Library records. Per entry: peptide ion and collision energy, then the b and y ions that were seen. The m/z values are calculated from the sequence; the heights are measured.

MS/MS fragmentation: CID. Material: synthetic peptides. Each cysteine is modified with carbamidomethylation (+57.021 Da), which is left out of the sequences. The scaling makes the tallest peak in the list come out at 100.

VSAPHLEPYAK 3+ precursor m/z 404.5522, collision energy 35
556.790=100 <y10 2+>,
513.274=41 <y9 2+>,
478.266=17 <y4>,
429.229=12 <y7 2+>,
187.108=4 <b2>

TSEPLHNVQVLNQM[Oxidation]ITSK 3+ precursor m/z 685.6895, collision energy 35
837.413=100 <y7>,
553.285=84 <b10 2+>,
609.828=74 <b11 2+>,
860.938=63 <b15 2+>,
911.462=47 <b16 2+>,
869.469=42 <y15 2+>,
950.498=37 <y8>,
666.849=32 <b12 2+>,
595.312=26 <y5>,
933.991=26 <y16 2+>,
448.277=21 <y4>,
503.751=21 <b9 2+>,
723.371=21 <y6>,
1105.564=21 <b10>,
335.193=16 <y3>,
475.752=16 <y8 2+>,
730.878=16 <b13 2+>,
820.943=16 <y14 2+>,
954.978=16 <b17 2+>,
1049.566=16 <y9>,
419.210=11 <y7 2+>,
525.287=11 <y9 2+>,
804.396=11 <b14 2+>,
878.437=11 <b8>,
1006.495=11 <b9>,
234.145=5 <y2>,
665.325=5 <b6>,
1218.648=5 <b11>

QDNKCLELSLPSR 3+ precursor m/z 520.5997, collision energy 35
359.204=100 <y3>,
559.320=60 <y5>,
501.240=56 <b8 2+>,
601.832=42 <y10 2+>,
472.288=28 <y4>,
672.404=28 <y6>,
544.756=23 <b9 2+>,
444.698=18 <b7 2+>,
336.706=10 <y6 2+>,
658.853=9 <y11 2+>,
243.619=5 <b4 2+>,
888.388=5 <b7>,
380.176=4 <b6 2+>,
457.769=4 <y8 2+>,
759.345=4 <b6>,
801.446=4 <y7>,
244.093=3 <b2>,
401.227=3 <y7 2+>,
693.340=3 <b12 2+>,
175.119=2 <y1>,
236.648=2 <y4 2+>,
262.151=2 <y2>,
358.136=2 <b3>,
486.231=2 <b4>,
646.261=2 <b5>,
649.824=2 <b11 2+>,
716.367=2 <y12 2+>,
180.106=1 <y3 2+>

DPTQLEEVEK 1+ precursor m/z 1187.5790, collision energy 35
1072.552=100 <y9>,
912.431=20 <b8>,
813.362=13 <b7>,
1041.474=12 <b9>,
975.499=9 <y8>,
684.320=6 <b6>,
555.277=4 <b5>,
746.393=4 <y6>,
504.266=3 <y4>,
633.309=3 <y5>,
874.452=3 <y7>

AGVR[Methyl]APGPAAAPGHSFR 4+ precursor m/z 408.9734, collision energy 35
337.510=100 <y10 3+>,
521.283=39 <y16 3+>,
350.680=35 <y6 2+>,
457.236=33 <y9 2+>,
502.276=32 <y15 3+>,
623.362=31 <b7>,
396.230=28 <b9 2+>,
505.762=26 <y10 2+>,
360.711=22 <b8 2+>,
421.717=21 <y8 2+>,
469.288=21 <b5>,
386.198=16 <y7 2+>,
388.868=16 <y12 3+>,
312.185=12 <b7 2+>,
700.353=9 <y6>,
283.674=8 <b6 2+>,
431.748=8 <b10 2+>,
534.273=8 <y11 2+>,
467.267=7 <b11 2+>,
515.793=7 <b12 2+>,
398.251=5 <b4>,
273.643=4 <y4 2+>,
582.799=4 <y12 2+>,
612.833=4 <b14 2+>,
205.113=3 <y3 2+>,
302.154=3 <y5 2+>,
322.187=3 <y2>,
437.902=3 <b15 3+>,
129.066=2 <b2>,
175.119=2 <y1>,
199.629=2 <b4 2+>,
235.148=2 <b5 2+>,
356.518=2 <y11 3+>,
412.548=2 <y13 3+>,
544.304=2 <b13 2+>,
603.300=2 <y5>,
228.134=1 <b3>,
546.278=1 <y4>,
618.318=1 <y13 2+>

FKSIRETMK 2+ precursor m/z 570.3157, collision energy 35
864.461=100 <y7>,
993.519=45 <b8>,
508.244=32 <y4>,
276.171=23 <b2>,
497.263=23 <b8 2+>,
761.430=19 <b6>,
379.201=16 <y3>,
496.781=13 <y8 2+>,
664.345=13 <y5>,
777.429=10 <y6>,
862.478=10 <b7>,
278.153=6 <y2>,
363.203=6 <b3>,
431.743=6 <b7 2+>,
432.734=6 <y7 2+>,
632.388=6 <b5>,
992.556=6 <y8>